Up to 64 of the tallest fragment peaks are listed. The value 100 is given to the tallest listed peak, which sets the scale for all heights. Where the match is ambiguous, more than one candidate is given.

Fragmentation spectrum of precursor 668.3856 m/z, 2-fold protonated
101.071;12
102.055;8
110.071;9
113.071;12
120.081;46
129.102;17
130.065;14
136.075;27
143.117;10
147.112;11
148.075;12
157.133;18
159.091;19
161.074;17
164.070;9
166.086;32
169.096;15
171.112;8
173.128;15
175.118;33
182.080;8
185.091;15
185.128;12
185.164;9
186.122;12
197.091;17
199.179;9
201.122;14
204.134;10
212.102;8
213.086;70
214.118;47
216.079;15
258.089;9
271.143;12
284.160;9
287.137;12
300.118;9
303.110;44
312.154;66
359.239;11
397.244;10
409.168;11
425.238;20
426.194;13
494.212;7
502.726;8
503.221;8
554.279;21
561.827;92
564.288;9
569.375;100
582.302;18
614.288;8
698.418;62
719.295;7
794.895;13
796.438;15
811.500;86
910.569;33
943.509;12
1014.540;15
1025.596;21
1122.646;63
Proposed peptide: VNPDVLEPLLAR (0.99)
PTMs: none | Formula: C60H102N16O18 | Theoretical neutral mass: 1334.7558 Da | Error: +0.6 ppm | Bond coverage: 8 of 11 | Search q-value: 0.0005 | Precursor neutral mass: 1334.757 Da | Order not shown by the fragments: V1-N2, P8-L9, L10-A11
Interpreted peaks: 102.055 is E immonium; 157.133 is int. LA-CO; 175.118 is y1; 185.091 is int. PD-CO; 185.128 is int. LA; 186.122 is a2; 197.091 is b2-NH3; 212.102 is int. NP; 213.086 is int. PD; 214.118 is b2; 312.154 is int. PDV; 359.239 is y3; 397.244 is y7-H2O²⁺; 409.168 is b4-NH3; 425.238 is int. PDVL; 426.194 is b4; 554.279 is int. PDVLE; 561.827 is y10²⁺; 569.375 is y5; 698.418 is y6; 811.500 is y7; 910.569 is y8; 1025.596 is y9; 1122.646 is y10

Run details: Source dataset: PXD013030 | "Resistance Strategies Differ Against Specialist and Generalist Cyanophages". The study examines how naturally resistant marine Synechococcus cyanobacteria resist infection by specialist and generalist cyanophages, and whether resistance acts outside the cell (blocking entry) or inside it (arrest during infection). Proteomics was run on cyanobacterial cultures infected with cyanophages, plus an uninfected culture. The sample: organism: Synechococcus; treatment: cyanophage infection. The proteins had been digested by trypsin. Acquisition details: instrument Q Exactive, fragmentation HCD.